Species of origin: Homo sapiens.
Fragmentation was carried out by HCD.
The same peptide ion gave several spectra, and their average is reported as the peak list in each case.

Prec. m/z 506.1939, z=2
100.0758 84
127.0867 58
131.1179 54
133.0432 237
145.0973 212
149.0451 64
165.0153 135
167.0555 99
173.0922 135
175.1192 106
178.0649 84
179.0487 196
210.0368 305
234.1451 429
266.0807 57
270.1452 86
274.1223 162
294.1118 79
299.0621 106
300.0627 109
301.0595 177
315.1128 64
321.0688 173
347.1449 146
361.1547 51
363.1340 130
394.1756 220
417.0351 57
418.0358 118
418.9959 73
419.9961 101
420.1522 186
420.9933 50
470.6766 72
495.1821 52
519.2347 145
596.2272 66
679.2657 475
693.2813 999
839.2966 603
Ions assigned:
179.0487  y1
266.0807  y2
363.1340  y3
519.2347  y4
679.2657  y5
839.2966  y6
420.1522  y6++
470.6766  y7++
173.0922  b2
315.1128  b3-H2O
145.0973  a2
133.0432  Imm-C(cam)
Suggested sequence: ATC[Carbamidomethyl]C[Carbamidomethyl]RPSC[Carbamidomethyl] [very high]
Molecular formula: C36H62N14O14S3; Intensity explained: 37%; From protein: Keratin-associated protein 4-1 (KRTAP4-1, Q9BYQ7); Taxon: Homo sapiens